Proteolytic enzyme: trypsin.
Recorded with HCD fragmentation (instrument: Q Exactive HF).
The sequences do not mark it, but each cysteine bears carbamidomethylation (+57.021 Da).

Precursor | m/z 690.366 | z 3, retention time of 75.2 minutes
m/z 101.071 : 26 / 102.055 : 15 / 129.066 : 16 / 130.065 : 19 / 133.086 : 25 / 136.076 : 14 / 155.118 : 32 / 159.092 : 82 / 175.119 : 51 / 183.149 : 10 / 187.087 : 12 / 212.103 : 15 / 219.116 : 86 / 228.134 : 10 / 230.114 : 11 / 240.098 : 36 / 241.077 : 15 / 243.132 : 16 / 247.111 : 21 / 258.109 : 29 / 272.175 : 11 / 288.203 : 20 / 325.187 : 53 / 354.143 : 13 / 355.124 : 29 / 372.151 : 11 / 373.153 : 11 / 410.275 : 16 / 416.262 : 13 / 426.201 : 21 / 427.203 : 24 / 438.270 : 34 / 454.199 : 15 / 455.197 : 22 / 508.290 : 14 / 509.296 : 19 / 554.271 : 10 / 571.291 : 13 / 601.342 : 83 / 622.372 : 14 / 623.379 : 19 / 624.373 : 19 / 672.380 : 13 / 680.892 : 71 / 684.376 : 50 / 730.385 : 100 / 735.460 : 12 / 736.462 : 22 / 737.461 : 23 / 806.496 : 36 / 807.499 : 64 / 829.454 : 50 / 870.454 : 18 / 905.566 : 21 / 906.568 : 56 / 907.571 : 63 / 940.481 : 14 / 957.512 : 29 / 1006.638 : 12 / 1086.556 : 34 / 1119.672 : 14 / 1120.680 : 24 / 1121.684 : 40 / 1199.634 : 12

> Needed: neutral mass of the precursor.
The neutral mass is 2068.076 Da, from (m/z − 1.00728) × 3.

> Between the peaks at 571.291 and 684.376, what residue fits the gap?
Here the gap is 113.085, a match for leucine or isoleucine (L/I) with its residue mass of 113.084.

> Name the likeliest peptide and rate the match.
M(ox)VPLNIWLEQVEGQQLR [high]

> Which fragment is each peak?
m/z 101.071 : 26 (Q immonium) / 102.055 : 15 (E immonium) / 129.066 : 16 (?) / 130.065 : 19 (?) / 133.086 : 25 (?) / 136.076 : 14 (?) / 155.118 : 32 (?) / 159.092 : 82 (W immonium) / 175.119 : 51 (y1) / 183.149 : 10 (?) / 187.087 : 12 (?) / 212.103 : 15 (?) / 219.116 : 86 (a2) / 228.134 : 10 (?) / 230.114 : 11 (?) / 240.098 : 36 (?) / 241.077 : 15 (?) / 243.132 : 16 (?) / 247.111 : 21 (b2) / 258.109 : 29 (?) / 272.175 : 11 (?) / 288.203 : 20 (y2) / 325.187 : 53 (internal-PLN) / 354.143 : 13 (?) / 355.124 : 29 (?) / 372.151 : 11 (?) / 373.153 : 11 (?) / 410.275 : 16 (?) / 416.262 : 13 (y3) / 426.201 : 21 (?) / 427.203 : 24 (?) / 438.270 : 34 (internal-PLNI) / 454.199 : 15 (?) / 455.197 : 22 (?) / 508.290 : 14 (?) / 509.296 : 19 (?) / 554.271 : 10 (?) / 571.291 : 13 (b5) / 601.342 : 83 (y5) / 622.372 : 14 (?) / 623.379 : 19 (?) / 624.373 : 19 (?) / 672.380 : 13 (?) / 680.892 : 71 (?) / 684.376 : 50 (b6) / 730.385 : 100 (y6) / 735.460 : 12 (?) / 736.462 : 22 (?) / 737.461 : 23 (?) / 806.496 : 36 (?) / 807.499 : 64 (?) / 829.454 : 50 (y7) / 870.454 : 18 (b7) / 905.566 : 21 (?) / 906.568 : 56 (?) / 907.571 : 63 (?) / 940.481 : 14 (y8-17) / 957.512 : 29 (y8) / 1006.638 : 12 (?) / 1086.556 : 34 (y9) / 1119.672 : 14 (?) / 1120.680 : 24 (?) / 1121.684 : 40 (?) / 1199.634 : 12 (y10)

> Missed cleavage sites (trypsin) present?
No, none.

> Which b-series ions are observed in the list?
b2, b5, b6 and b7.

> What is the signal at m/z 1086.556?
m/z 1086.556: y9, the last 9 residues (EQVEGQQLR), charge 1+.

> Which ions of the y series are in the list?
y1, y2, y3, y5, y6, y7, y8, y9 and y10.